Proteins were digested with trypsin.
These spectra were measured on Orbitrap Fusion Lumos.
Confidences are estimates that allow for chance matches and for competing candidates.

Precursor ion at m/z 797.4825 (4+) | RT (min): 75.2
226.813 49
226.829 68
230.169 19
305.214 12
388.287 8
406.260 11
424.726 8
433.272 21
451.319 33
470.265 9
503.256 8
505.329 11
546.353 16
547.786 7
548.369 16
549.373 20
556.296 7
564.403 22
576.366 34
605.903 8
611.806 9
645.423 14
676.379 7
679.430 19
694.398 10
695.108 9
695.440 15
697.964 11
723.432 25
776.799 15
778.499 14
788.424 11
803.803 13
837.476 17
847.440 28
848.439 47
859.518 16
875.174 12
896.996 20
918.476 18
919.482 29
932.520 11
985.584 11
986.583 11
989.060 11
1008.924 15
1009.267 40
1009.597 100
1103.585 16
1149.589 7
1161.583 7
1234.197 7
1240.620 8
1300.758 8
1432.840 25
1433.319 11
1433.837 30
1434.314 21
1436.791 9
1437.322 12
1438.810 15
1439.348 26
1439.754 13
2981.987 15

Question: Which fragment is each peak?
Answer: y1 +K(tmtpro) 451.319, y2 +L 564.403, y3 +D 679.430, y4 +V 778.499, y5^2 +K(tmtpro) 605.903, y7^2 +AI 697.964, y11^3 695.440, y13^3 +ED 776.799, b1 +(tmtpro)-Q 433.272, b2 +I 546.353, b3 +V 645.423, b5 +VD 859.518, b7 +ED 1103.585, b11^2 896.996, b12^2 +A 932.520, b13^2 +I 989.060, b14^3 +K(tmtpro) 803.803, b16^3 +VD 875.174, intact tag 305.214

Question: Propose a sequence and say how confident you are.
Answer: (tmtpro)-QIVVDEDAK(tmtpro)ADAIK(tmtpro)VDLK(tmtpro) (very high)

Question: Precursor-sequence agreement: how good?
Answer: The computed m/z is 797.4827; the error is therefore -0.3 ppm.

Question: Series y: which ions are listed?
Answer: y1, y2, y3, y4, y5, y7, y11 and y13.

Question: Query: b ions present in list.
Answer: b1, b2, b3, b5, b7, b11, b12, b13, b14 and b16.

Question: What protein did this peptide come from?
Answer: peptidylprolyl isomerase (ppiC, Q6MRQ6), residues 184 to 201.